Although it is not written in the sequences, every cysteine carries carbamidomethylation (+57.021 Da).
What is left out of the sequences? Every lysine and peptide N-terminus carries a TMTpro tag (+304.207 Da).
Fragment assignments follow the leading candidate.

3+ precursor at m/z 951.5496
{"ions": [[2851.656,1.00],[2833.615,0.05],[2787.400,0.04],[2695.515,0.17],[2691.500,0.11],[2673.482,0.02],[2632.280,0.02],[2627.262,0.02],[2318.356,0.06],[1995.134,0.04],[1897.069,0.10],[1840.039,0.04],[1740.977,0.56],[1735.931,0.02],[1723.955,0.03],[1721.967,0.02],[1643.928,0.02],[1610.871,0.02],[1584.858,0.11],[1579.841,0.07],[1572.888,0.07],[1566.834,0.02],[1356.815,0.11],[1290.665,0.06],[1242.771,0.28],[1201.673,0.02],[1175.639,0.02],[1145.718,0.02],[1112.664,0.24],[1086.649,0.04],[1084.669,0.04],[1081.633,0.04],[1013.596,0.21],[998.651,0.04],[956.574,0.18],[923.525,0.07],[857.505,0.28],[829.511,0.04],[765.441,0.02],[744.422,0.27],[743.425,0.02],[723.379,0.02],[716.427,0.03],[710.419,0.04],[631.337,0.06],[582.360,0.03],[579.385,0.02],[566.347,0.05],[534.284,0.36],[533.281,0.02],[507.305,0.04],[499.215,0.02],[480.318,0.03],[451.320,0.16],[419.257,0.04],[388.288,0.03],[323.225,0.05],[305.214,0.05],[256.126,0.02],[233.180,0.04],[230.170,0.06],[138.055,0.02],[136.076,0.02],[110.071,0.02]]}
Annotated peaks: [(451.32, "y1 +K"), (566.35, "y2 +D"), (998.65, "y3 +K"), (1145.72, "y4 +F"), (1242.77, "y5 +P"), (1356.82, "y6 +N"), (743.43, "y7++ +E"), (1572.89, "y8 +S"), (1643.93, "y9 +A"), (1740.98, "y10 +P"), (1840.04, "y11 +V"), (1897.07, "y12 +G"), (419.26, "b1 +N"), (534.28, "b2 +D"), (631.34, "b3 +P"), (744.42, "b4 +L"), (857.51, "b5 +L"), (956.57, "b6 +V"), (1013.60, "b7 +G"), (1112.66, "b8 +V"), (1610.87, "b13"), (1201.67, "b17++"), (1723.96, "y10-NH3"), (716.43, "a4"), (829.51, "a5"), (1084.67, "a8"), (480.32, "int(PLLVG)"), (499.22, "int(PASEN)"), (579.39, "int(PLLVGV)"), (305.21, "tag ion")]
Sequence: NDPLLVGVPASENPFKDK
Confidence: secure
Modifications: only the fixed ones | Monoisotopic mass: 2851.6265 Da | Mass error: +0.2 ppm | Protein: Guanine nucleotide-binding protein G(I)/G(S)/G(O) subunit gamma-7 (Gng7, P43425) | Taxon: Rattus norvegicus | Observed mass: 2851.627 Da | Stretches of unproven order: none

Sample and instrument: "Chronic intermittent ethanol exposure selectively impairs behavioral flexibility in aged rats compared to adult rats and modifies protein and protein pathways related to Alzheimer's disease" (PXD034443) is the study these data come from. The analysed material came from Rattus norvegicus. Sample conditions: material: hippocampus; time: young adult (8 weeks old at start); tmt mix: ethanol gavage and water gavage rats; fraction: 6. The digest was prepared with trypsin. Measurements were performed with Q Exactive HF as the instrument.